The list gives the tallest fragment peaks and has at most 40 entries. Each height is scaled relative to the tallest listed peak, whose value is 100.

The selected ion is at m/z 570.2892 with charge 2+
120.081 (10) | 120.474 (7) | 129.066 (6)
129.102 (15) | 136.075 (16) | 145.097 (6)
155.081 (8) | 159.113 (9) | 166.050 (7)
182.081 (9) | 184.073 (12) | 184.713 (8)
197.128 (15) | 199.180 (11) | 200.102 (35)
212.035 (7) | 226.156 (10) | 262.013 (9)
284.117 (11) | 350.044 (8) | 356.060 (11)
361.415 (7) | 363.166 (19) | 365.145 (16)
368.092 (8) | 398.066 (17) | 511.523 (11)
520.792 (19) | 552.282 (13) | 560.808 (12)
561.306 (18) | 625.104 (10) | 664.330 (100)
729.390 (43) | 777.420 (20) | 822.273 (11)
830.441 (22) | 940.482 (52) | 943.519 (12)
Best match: AQYLPKEQY (0.99)
Monoisotopic mass: 1138.5659 Da | Precursor mass error: -1.8 ppm | Cleavages seen: 5 of 8 | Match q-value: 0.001 | Protein: Mitochondrial inner membrane m-AAA protease component AFG3L2 (AFG3L2, Q9Y4W6) | Residues: 606-614 | Neutral mass: 1138.564 Da
Ions assigned:
- y1, 182.081
- y5, 664.330
- y6, 777.420
- y7, 940.482
- b2, 200.102
- b3, 363.166
- b7, 830.441
- int(PK), 226.156
- imm Y, 136.075

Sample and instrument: In terms of species, the sample is from Homo sapiens. A protease was not used on the sample before the peptides were measured. The instrument used was LTQ FT.